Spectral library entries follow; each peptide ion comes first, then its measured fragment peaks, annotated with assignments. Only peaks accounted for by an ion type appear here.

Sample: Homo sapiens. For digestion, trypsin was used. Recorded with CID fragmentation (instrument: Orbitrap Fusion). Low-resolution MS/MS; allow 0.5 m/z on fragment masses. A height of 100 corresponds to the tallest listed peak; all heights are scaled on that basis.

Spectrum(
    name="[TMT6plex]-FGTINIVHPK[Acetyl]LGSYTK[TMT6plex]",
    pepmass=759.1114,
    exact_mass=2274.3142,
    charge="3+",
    mz=[376.25, 477.31, 556.35, 582.88, 640.30, 651.30, 689.94, 784.35, 875.55, 897.54, 950.42, 974.62, 1111.70],
    relInt=[14, 12, 26, 100, 13, 23, 39, 51, 31, 43, 14, 76, 54],
    label=["y1", "y2", "b8++", "y8++", "y3", "y9++", "b10++", "y5", "b6", "y6", "y15++ or b15++", "b7", "b8"]
)
Confidence in the match: high